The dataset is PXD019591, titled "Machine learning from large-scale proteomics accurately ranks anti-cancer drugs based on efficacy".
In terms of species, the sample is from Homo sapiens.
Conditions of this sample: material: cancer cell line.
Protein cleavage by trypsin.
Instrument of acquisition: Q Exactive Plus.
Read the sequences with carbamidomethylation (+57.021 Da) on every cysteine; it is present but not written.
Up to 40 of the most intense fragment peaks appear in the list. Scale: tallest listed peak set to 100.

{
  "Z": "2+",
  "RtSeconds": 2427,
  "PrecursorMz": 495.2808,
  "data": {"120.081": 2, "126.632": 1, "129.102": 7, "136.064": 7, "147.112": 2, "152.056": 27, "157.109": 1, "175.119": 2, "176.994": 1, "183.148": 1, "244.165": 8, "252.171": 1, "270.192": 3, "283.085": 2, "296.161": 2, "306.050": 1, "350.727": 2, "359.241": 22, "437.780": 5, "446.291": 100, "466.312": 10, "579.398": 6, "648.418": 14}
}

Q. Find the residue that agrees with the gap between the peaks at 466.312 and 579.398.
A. The spacing comes out at 113.086. That corresponds to leucine or isoleucine (L/I), residue mass 113.084.

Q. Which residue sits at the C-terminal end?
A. K, lysine.

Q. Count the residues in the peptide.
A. 8 residues in total.

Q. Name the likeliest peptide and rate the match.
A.
* RIPVLS(ph)PK | 99%

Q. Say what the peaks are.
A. [(446.291, "p-H3PO4^2"), (648.418, "b6-H3PO4"), (466.312, "b4"), (244.165, "y2"), (129.102, "y1-H2O"), (579.398, "b5"), (270.192, "b2"), (147.112, "y1")]

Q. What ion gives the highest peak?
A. m/z 446.291 is due to p-H3PO4^2, that is, the whole peptide after loss of phosphoric acid.

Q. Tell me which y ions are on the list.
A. y1 and y2.

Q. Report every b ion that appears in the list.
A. b2, b4 and b5.